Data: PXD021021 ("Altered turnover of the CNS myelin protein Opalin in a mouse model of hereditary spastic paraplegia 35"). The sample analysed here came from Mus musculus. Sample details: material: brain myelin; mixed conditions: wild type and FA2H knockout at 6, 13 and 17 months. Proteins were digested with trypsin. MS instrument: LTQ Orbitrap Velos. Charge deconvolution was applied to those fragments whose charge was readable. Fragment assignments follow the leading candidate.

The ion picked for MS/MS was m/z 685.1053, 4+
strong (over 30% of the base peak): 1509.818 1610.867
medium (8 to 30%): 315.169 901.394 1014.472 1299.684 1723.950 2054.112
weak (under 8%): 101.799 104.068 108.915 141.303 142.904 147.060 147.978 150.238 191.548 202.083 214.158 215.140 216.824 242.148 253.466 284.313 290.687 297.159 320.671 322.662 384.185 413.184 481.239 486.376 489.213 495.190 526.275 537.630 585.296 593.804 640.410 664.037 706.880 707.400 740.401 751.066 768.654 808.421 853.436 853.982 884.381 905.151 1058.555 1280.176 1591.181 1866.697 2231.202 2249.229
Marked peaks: y6 at 1058.555 | y7(2+) +Q at 593.804 | y8 +L at 1299.684 | y9(2+) +L at 706.880 | y10 +P at 1509.818 | y11 +T at 1610.867 | y11(3+) at 537.630 | y12 +L at 1723.950 | y18 at 2249.229 | y19(3+) +C(+71.04) at 808.421 | b2 +NS at 202.083 | b3 +L at 315.169 | b4 +C(+71.04) at 489.213 | b9 at 901.394 | b10 +I at 1014.472 | y7-NH3(2+) at 585.296 | y12-NH3(2+) at 853.982 | y18-H2O at 2231.202 | b3-H2O at 297.159 | b9-NH3 at 884.381 | int(LT) at 215.140 | int(PSGGN) at 413.184
Sequence: NSLC(+71.04)PSGGNILTPLLQQDC(+71.04)HQK(+229.16) [90%]
Formula: C113[13C]4H194N33[15N]O37S2; Bond coverage: 11 of 21; Organism: Mus musculus